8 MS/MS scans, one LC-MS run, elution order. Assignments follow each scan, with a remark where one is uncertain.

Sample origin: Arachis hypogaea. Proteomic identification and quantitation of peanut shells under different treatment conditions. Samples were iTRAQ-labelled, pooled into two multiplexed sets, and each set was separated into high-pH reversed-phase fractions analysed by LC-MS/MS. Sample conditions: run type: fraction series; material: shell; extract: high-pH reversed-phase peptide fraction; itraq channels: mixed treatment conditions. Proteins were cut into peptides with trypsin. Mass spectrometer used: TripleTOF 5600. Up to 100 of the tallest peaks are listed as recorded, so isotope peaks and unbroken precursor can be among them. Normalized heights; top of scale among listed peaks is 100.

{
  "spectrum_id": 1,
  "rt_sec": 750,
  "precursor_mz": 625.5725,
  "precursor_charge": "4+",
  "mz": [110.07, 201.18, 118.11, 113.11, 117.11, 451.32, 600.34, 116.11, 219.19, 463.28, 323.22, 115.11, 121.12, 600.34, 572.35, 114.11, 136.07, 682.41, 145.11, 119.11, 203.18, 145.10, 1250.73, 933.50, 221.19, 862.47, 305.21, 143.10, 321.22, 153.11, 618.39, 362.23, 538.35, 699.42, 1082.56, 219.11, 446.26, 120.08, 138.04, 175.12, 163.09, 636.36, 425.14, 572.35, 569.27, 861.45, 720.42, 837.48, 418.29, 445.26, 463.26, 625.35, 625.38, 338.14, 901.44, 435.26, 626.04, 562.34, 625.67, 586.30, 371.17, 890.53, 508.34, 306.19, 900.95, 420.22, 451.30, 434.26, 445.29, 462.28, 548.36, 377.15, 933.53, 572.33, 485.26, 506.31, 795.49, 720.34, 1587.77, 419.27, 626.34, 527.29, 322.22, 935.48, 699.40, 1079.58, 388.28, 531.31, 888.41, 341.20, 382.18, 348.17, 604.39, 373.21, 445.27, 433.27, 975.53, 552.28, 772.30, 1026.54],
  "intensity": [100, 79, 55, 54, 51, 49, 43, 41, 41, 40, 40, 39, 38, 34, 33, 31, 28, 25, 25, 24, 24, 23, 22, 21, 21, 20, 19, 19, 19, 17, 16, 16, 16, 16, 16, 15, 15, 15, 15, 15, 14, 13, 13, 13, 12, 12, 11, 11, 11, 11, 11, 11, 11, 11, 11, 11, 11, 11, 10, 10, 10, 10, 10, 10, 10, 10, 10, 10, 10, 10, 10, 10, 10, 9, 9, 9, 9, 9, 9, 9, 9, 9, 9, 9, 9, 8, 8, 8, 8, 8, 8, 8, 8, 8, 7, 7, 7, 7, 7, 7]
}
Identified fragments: {"451.32": "y1", "538.35": "y2", "682.41": "y4", "795.49": "y5", "1082.56": "y8", "900.95": "y14^2+", "362.23": "b1", "463.28": "b2", "600.34": "b3", "699.40": "b4", "862.47": "b5", "933.50": "b6", "445.27": "b2-H2O", "341.20": "b4-H2O^2+", "572.35": "a3", "425.14": "internal HGN(+0.98)D", "110.07": "imm H", "136.07": "imm Y", "113.11": "tag reporter", "114.11": "tag reporter", "115.11": "tag reporter", "116.11": "tag reporter", "117.11": "tag reporter", "118.11": "tag reporter", "119.11": "tag reporter", "121.12": "tag reporter", "901.44": "y14^2+ isotope"}
Peptide candidates:
* (+304.21)-GTHVYAFAEHGN(+0.98)DLGSSK(+304.21) (0.95)

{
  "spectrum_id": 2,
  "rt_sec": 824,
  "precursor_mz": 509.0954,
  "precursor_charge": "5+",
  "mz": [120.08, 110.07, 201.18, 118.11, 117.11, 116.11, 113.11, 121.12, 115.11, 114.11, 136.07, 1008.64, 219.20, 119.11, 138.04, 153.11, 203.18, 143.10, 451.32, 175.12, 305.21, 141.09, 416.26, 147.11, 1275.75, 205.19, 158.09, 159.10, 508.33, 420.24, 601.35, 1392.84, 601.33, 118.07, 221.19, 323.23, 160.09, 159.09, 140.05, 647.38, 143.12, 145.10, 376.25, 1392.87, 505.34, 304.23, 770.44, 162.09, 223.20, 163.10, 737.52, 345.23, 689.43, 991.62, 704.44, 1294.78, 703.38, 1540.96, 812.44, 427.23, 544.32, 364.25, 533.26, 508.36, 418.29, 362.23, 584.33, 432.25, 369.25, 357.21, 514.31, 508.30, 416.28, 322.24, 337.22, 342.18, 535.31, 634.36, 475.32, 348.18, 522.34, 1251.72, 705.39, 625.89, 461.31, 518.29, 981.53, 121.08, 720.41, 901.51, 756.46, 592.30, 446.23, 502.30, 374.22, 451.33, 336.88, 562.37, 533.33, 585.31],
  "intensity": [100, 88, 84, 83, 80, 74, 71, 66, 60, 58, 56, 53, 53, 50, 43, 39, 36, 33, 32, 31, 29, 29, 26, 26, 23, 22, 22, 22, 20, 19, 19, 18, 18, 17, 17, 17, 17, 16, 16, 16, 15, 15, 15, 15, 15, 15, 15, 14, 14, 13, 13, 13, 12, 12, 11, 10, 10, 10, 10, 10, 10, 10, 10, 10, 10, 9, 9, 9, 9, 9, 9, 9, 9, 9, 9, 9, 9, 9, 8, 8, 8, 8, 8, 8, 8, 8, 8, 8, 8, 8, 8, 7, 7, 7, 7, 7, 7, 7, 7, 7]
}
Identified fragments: {"175.12": "y1", "345.23": "y3", "416.26": "y4", "544.32": "y5", "601.33": "y6", "461.31": "b1", "1008.64": "b3", "336.88": "b3^3+", "647.38": "b6^2+", "1392.84": "b7", "770.44": "b8^2+", "158.09": "y1-NH3", "584.33": "y6-NH3", "812.44": "y9-H2O", "991.62": "b3-NH3", "1275.75": "b6-H2O", "305.21": "cleaved tag", "113.11": "tag reporter", "114.11": "tag reporter", "115.11": "tag reporter", "116.11": "tag reporter", "117.11": "tag reporter", "118.11": "tag reporter", "119.11": "tag reporter", "121.12": "tag reporter", "337.22": "b3^3+ isotope"}
Peptide candidates:
* (+304.21)-RK(+304.21)DPSTVFVAGATGQAGIR isolated at M+2 (0.99)

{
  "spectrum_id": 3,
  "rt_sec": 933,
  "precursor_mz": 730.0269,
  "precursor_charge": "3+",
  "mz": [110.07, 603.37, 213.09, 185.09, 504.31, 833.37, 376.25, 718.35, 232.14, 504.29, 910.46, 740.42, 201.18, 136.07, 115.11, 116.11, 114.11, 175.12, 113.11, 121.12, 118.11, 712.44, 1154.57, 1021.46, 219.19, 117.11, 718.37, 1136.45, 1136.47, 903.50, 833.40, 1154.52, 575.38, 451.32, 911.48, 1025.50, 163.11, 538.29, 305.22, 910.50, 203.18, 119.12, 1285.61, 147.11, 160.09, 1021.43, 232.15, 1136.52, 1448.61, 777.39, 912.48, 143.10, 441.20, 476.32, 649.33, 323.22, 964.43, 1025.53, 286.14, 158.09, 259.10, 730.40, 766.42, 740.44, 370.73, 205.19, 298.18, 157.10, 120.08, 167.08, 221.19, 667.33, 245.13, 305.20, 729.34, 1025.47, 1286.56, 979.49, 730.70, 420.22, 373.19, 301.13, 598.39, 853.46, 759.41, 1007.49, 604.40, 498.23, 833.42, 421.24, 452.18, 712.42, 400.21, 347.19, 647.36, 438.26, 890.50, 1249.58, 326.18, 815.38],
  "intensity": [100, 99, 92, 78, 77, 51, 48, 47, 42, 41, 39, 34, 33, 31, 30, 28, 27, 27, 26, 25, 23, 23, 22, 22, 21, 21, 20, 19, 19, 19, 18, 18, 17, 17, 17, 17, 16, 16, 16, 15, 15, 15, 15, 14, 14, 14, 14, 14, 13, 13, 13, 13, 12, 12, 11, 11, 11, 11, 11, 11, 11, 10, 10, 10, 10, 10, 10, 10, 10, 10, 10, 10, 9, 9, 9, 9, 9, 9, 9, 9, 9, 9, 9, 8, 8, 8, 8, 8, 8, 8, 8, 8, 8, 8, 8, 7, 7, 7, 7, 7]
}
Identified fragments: {"175.12": "y1", "538.29": "y4", "667.33": "y5", "766.42": "y6", "910.46": "y8", "1025.50": "y9", "1154.52": "y10", "376.25": "b1", "504.31": "b2", "603.37": "b3", "740.44": "b4", "903.50": "b5", "1007.49": "b15^2+", "158.09": "y1-NH3", "245.13": "y2-NH3", "649.33": "y5-H2O", "1136.52": "y10-H2O", "476.32": "a2", "575.38": "a3", "712.44": "a4", "110.07": "imm H", "136.07": "imm Y", "113.11": "tag reporter", "114.11": "tag reporter", "115.11": "tag reporter", "116.11": "tag reporter", "117.11": "tag reporter", "118.11": "tag reporter", "119.12": "tag reporter", "121.12": "tag reporter"}
Peptide candidates:
* (+304.21)-AQVHYMEN(+0.98)GSVEIYSR (0.99)

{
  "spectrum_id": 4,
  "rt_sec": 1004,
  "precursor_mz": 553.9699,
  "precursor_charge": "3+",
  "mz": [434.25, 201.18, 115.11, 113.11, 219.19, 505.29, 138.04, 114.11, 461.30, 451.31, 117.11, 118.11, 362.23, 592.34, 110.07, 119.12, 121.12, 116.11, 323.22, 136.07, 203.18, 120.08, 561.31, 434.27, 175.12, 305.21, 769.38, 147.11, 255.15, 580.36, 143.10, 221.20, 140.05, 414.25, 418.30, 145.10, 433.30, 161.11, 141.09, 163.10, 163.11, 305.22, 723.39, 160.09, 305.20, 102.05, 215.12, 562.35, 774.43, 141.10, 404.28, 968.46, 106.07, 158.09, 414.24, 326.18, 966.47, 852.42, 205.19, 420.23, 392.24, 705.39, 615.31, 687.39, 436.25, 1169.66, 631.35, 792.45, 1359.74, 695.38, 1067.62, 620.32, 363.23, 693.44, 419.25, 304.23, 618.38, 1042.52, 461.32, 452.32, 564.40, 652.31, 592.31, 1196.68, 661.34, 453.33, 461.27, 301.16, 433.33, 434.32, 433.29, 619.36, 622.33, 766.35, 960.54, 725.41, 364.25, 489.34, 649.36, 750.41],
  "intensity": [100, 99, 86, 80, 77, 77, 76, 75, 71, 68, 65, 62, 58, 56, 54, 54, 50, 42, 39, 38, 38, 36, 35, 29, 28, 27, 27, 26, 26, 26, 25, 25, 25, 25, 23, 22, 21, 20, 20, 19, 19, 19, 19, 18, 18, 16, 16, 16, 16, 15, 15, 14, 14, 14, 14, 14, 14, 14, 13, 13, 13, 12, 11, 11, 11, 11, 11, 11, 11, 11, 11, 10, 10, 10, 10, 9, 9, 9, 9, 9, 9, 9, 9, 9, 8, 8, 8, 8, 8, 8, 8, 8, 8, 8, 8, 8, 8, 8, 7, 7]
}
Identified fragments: {"451.31": "y1", "580.36": "y2", "693.44": "y3", "362.23": "b1", "461.30": "b2", "592.34": "b3", "723.39": "b4", "852.42": "b5", "966.47": "b6", "562.35": "y2-H2O", "433.30": "a2", "102.05": "imm E", "305.21": "cleaved tag", "113.11": "tag reporter", "114.11": "tag reporter", "115.11": "tag reporter", "116.11": "tag reporter", "117.11": "tag reporter", "118.11": "tag reporter", "119.12": "tag reporter", "121.12": "tag reporter"}
Peptide candidates:
* (+304.21)-GVMMENIEK(+304.21) isolated at M+1 (0.95)

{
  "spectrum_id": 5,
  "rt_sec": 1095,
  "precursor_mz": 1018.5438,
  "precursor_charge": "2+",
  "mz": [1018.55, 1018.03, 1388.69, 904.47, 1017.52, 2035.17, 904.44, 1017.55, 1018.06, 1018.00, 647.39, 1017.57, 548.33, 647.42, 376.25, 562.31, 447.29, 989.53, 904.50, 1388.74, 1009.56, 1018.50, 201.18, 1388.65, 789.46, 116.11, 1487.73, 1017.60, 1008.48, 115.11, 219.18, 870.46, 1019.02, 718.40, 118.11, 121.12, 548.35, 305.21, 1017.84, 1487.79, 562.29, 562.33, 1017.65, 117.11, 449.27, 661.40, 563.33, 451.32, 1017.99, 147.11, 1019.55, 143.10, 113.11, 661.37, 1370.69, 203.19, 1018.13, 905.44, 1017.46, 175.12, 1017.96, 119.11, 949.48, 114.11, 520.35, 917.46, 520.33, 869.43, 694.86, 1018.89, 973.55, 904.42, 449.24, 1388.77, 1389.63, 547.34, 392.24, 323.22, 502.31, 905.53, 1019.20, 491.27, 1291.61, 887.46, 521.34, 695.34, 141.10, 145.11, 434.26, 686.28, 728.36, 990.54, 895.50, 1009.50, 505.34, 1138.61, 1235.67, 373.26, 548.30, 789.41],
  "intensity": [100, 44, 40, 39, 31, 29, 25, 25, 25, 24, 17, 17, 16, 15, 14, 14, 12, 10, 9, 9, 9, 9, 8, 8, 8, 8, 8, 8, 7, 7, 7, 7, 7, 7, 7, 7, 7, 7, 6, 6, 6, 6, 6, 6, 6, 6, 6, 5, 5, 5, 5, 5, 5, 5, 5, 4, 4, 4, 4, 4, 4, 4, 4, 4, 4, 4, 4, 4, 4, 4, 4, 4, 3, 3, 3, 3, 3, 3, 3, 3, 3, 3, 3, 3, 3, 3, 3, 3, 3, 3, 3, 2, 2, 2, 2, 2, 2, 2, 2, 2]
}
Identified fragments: {"175.12": "y1", "373.26": "y3", "917.46": "y8", "1291.61": "y11", "1388.69": "y12", "694.86": "y12^2+", "1487.73": "y13", "392.24": "b1", "449.27": "b2", "548.33": "b3", "647.39": "b4", "1370.69": "y12-H2O", "520.33": "a3", "1018.03": "precursor^2+", "113.11": "tag reporter", "114.11": "tag reporter", "115.11": "tag reporter", "116.11": "tag reporter", "117.11": "tag reporter", "118.11": "tag reporter", "119.11": "tag reporter"}
Peptide candidates:
* (+304.21)-SGVVPPNYSQAEEVVR isolated at M+1 (0.80)

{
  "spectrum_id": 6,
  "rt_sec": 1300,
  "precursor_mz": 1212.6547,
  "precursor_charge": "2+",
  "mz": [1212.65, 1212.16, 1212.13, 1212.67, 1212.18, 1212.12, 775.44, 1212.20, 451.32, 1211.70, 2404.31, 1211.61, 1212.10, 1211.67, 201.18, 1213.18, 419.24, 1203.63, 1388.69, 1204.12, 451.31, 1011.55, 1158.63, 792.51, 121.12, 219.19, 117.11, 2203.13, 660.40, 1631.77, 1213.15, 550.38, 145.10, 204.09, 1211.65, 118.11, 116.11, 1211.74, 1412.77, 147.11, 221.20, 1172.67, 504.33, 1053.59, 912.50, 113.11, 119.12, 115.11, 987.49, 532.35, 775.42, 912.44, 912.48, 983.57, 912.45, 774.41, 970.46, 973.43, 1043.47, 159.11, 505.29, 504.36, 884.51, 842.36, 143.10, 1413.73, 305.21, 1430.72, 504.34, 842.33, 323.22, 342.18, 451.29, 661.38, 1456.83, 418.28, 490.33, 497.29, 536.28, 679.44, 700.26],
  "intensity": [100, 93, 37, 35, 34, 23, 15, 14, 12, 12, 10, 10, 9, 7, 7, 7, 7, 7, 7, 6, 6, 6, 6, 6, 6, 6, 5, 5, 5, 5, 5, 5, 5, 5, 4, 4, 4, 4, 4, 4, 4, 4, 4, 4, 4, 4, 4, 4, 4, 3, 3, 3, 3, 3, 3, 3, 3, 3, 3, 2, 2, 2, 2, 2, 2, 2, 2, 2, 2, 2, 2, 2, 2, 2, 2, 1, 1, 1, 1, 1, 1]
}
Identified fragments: {"451.32": "y1", "550.38": "y2", "679.44": "y3", "792.51": "y4", "1412.77": "y9", "532.35": "b2", "660.40": "b4", "775.42": "b5", "912.48": "b6", "1011.55": "b7", "1158.63": "b8", "1388.69": "b10", "1631.77": "b12", "504.34": "a2", "1203.63": "precursor-NH3^2+", "1212.16": "precursor^2+", "305.21": "cleaved tag", "113.11": "tag reporter", "115.11": "tag reporter", "116.11": "tag reporter", "117.11": "tag reporter", "118.11": "tag reporter", "119.12": "tag reporter", "121.12": "tag reporter"}
Peptide candidates:
* (+304.21)-NLGADHVFTENELEVK(+304.21) isolated at M+1 (0.98)

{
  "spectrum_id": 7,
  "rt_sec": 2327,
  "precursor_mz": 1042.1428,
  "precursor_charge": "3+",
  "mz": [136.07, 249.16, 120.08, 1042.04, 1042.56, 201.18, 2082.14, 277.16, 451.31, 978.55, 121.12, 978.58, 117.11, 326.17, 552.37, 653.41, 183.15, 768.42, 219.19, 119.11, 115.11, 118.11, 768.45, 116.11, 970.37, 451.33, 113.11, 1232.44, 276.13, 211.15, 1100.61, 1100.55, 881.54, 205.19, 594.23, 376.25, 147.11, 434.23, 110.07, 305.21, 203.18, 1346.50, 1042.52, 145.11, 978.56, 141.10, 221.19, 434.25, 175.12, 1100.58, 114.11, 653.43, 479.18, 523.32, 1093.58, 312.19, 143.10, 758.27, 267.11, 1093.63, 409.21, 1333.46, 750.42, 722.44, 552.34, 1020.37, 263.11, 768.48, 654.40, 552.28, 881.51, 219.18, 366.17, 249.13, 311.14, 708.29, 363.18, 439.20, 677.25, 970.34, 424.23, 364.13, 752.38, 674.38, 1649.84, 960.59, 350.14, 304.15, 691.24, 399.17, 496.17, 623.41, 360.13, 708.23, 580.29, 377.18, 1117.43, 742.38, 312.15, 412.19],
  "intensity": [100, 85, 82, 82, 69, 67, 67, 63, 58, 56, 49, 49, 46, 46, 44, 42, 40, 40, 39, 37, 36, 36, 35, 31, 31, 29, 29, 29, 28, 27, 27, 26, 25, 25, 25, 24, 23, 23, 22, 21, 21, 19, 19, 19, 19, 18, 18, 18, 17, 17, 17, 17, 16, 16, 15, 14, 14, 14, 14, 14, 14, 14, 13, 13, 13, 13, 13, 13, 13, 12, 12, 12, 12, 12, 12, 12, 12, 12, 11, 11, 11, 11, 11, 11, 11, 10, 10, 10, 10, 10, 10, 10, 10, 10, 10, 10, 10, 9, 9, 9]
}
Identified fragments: {"451.33": "y1", "552.37": "y2", "653.41": "y3", "768.45": "y4", "881.54": "y5", "978.58": "y6", "1093.63": "y7", "277.16": "b2", "424.23": "b3", "552.28": "b4", "750.42": "y4-H2O", "960.59": "y6-H2O", "249.16": "a2", "377.18": "internal FQT", "439.20": "internal YFQ", "594.23": "internal PDHED", "110.07": "imm H", "136.07": "imm Y", "113.11": "tag reporter", "114.11": "tag reporter", "115.11": "tag reporter", "116.11": "tag reporter", "117.11": "tag reporter", "118.11": "tag reporter", "119.11": "tag reporter", "121.12": "tag reporter"}
Peptide candidates:
* LYFQTM(+15.99)DPDHEDNFDFDPLDTTK(+304.21) (0.99)

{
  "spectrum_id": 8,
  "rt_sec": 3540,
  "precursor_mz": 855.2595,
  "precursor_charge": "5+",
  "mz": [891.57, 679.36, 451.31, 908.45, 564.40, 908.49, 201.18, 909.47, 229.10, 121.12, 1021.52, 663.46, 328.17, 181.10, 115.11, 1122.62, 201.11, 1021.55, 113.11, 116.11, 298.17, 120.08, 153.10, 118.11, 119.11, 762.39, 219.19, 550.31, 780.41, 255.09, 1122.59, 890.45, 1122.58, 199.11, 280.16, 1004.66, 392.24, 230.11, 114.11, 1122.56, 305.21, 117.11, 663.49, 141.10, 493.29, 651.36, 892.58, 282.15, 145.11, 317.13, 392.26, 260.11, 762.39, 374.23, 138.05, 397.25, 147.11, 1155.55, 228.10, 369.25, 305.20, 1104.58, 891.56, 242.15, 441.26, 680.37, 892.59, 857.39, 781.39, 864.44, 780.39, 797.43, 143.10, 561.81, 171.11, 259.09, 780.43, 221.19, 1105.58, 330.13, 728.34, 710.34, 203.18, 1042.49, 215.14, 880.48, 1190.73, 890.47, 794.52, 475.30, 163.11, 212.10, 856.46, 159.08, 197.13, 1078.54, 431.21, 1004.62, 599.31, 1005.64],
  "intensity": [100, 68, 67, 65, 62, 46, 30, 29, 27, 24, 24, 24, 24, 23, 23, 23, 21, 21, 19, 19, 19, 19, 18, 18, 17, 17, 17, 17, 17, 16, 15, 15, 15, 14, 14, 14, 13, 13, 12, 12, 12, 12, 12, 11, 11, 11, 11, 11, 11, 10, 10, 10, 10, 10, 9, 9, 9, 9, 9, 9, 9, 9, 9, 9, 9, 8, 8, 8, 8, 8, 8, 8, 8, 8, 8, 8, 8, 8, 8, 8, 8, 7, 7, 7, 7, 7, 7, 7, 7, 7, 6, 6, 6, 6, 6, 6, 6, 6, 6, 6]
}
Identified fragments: {"451.31": "y1", "564.40": "y2", "663.46": "y3", "794.52": "y4", "891.56": "y5", "1004.66": "y6", "1190.73": "y8", "392.24": "b1", "493.29": "b2", "550.31": "b3", "679.36": "b4", "780.41": "b5", "908.45": "b6", "1021.55": "b7", "1122.59": "b8", "762.39": "b5-H2O", "890.45": "b6-H2O", "1104.58": "b8-H2O", "651.36": "a4", "212.10": "internal ASA-H2O", "230.11": "internal ASA", "280.16": "internal PTV-H2O", "298.17": "internal PTV", "317.13": "internal GMQ", "328.17": "internal PMV", "397.25": "internal PTVV", "599.31": "internal PTVVSD", "305.21": "cleaved tag", "113.11": "tag reporter", "114.11": "tag reporter", "115.11": "tag reporter", "116.11": "tag reporter", "117.11": "tag reporter", "118.11": "tag reporter", "119.11": "tag reporter", "121.12": "tag reporter", "1105.58": "b8-H2O isotope"}
Peptide candidates:
* (+304.21)-STGETQITPTVVSDEEANLFGMQLASASVLPMVLK(+304.21) (0.90)